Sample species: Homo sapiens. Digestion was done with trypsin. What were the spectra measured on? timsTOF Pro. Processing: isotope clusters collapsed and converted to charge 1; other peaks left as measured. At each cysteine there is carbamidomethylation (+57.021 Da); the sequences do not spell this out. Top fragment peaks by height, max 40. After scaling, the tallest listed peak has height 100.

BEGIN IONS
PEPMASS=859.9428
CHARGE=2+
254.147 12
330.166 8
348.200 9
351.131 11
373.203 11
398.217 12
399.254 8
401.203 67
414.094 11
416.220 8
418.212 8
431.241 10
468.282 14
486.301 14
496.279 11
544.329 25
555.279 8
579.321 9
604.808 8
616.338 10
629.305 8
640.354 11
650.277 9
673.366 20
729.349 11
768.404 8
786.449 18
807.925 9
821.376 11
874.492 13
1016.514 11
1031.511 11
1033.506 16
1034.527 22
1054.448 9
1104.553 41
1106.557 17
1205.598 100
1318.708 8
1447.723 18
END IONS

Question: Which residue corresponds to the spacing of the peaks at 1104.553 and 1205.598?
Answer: The distance between the peaks is 101.045, which fits the residue mass of threonine (T), 101.048.

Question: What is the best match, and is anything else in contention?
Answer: SLAELTACSIELFHK 0.99

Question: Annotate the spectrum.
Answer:
254.147	b3-H2O
330.166	internal SIE
398.217	internal LFH
401.203	b4
431.241	y3
496.279	b5-H2O
544.329	y4
673.366	y5
786.449	y6
807.925	y14-NH3 2+
1033.506	y8
1104.553	y9
1205.598	y10
1447.723	y12

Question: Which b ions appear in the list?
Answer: b4.

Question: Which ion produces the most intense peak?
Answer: The ion observed at m/z 1205.598 is y10. It represents the last 10 residues (TACSIELFHK), charge 1+.

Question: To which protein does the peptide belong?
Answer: Protein FAM114A2 (FAM114A2, Q9NRY5), residues 381 to 395.